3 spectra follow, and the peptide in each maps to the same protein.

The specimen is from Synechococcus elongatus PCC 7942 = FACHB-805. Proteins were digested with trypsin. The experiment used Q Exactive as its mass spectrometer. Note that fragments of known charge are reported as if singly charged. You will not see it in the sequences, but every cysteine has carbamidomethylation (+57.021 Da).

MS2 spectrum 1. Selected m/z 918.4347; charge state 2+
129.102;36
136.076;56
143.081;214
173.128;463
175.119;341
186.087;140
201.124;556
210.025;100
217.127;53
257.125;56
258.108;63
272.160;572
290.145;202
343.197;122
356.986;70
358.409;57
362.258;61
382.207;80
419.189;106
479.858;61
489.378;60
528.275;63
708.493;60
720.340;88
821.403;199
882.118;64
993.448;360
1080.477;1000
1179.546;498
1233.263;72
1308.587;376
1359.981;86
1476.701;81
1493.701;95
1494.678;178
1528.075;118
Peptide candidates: {"SLAAGQEVSGDTSTLEDR": 0.99}
Peak assignments: {"175.119": "y1", "290.145": "y2", "419.189": "y3", "821.403": "y7", "993.448": "y9", "1080.477": "y10", "1179.546": "y11", "1308.587": "y12", "201.124": "b2", "272.160": "b3", "343.197": "b4", "528.275": "b6", "382.207": "b5-H2O", "173.128": "a2", "143.081": "AA internal", "186.087": "GQ internal", "257.125": "AGQ internal", "258.108": "QE internal"}

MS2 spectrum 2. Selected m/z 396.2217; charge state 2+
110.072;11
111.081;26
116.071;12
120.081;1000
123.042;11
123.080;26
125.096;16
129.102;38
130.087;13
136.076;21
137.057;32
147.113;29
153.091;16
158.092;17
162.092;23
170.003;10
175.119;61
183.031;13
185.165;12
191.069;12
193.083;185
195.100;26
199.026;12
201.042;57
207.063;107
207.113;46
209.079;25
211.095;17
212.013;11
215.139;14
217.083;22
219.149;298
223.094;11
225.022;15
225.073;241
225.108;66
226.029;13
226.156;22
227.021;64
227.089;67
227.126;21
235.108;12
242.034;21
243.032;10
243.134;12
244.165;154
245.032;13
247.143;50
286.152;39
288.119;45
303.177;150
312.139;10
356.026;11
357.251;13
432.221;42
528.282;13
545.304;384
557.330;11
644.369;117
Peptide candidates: {"FSEALPK": 0.90}
Peak assignments: {"147.113": "y1", "244.165": "y2", "357.251": "y3", "557.330": "y5", "644.369": "y6", "235.108": "b2", "129.102": "y1-H2O", "130.087": "y1-NH3", "226.156": "y2-H2O", "207.113": "a2", "288.119": "SEA internal", "120.081": "immonium F"}

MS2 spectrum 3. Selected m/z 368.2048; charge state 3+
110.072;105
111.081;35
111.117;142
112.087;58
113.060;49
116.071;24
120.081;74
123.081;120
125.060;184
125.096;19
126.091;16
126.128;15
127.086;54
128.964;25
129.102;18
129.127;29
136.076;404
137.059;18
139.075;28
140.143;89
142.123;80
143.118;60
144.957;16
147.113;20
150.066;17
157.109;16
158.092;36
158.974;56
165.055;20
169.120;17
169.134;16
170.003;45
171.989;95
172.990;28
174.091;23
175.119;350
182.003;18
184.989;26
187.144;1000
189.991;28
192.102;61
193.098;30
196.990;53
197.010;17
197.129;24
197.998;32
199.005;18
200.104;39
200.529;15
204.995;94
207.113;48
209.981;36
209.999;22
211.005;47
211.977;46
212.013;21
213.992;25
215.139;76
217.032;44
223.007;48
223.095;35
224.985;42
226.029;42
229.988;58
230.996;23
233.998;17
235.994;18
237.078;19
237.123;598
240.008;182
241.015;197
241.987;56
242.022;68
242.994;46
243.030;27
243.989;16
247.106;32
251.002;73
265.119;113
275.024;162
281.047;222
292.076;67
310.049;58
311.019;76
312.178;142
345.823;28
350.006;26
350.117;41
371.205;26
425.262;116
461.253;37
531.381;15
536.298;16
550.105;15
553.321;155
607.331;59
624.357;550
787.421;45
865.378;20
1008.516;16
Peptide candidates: {"TLTYAQLHR": 0.99}
Peak assignments: {"175.119": "y1", "312.178": "y2", "425.262": "y3", "553.321": "y4", "624.357": "y5", "787.421": "y6", "215.139": "b2", "157.109": "y1-H2O", "158.092": "y1-NH3", "536.298": "y4-NH3", "607.331": "y5-NH3", "197.129": "b2-H2O", "187.144": "a2", "110.072": "immonium H", "112.087": "immonium R-NH3", "136.076": "immonium Y"}

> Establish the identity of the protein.
Acetyl-coenzyme A synthetase (acsA, Q31NI7).

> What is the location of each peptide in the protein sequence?
TLTYAQLHR (114-122), FSEALPK (610-616), SLAAGQEVSGDTSTLEDR (629-646).

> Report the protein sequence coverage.
34/656 residues (5%).